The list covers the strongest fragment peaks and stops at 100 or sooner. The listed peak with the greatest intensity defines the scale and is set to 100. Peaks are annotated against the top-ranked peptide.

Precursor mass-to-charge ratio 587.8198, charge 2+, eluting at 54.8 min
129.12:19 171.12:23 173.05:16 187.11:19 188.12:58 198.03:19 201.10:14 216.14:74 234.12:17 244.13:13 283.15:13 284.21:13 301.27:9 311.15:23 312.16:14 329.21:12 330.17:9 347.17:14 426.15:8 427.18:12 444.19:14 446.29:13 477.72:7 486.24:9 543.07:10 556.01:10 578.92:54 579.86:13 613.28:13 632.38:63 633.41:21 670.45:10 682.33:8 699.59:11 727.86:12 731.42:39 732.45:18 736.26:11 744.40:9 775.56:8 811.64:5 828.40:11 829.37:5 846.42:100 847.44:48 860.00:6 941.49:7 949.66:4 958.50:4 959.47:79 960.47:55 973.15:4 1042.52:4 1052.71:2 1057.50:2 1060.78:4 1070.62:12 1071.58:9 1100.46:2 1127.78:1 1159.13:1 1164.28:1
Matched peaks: y1-H2O+ (129.12) | a2+ (188.12) | b2-H2O+ (198.03) | b2+ (216.14) | y2+ (234.12) | a3+ (301.27) | b3-H2O+ (311.15) | b3+ (329.21) | y3+ (347.17) | b4-H2O+ (426.15) | b4-NH3+ (427.18) | b4+ (444.19) | y4+ (446.29) | precursor-H2O++ (578.92) | y6+ (632.38) | y6+ 13C (633.41) | y7+ (731.42) | y7+ 13C (732.45) | b8+ (828.40) | y8+ (846.42) | y8+ 13C (847.44) | y9+ (959.47) | y9+ 13C (960.47) | y10-H2O+ (1042.52)
Proposed sequence: NTLDVGEVLSK
Probability correct: 0.99
Competing matches: nothing close
Formula: C50H87N13O19
Monoisotopic mass: 1173.6241 Da
Precursor mass error: +0.8 ppm
Share of listed intensity explained: 70%
Backbone bonds with an ion: 7 of 10
Protein: Arf-GAP with GTPase, ANK repeat and PH domain-containing protein 1 (Agap1, E9Q3K3)
Location: 195-205
Organism: Mus musculus
Observed mass: 1173.625 Da

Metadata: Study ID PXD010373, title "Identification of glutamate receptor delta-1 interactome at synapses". Origin (species): Mus musculus. Conditions of this sample: strain: Swiss; material: brain synaptic membrane fraction; time: postnatal day 15; extract: immunoprecipitation, on-bead tryptic digest. Protease: trypsin. Spectra were acquired by HCD fragmentation; the instrument was Orbitrap Fusion Lumos. Expect fragment mass errors of up to 0.5 m/z.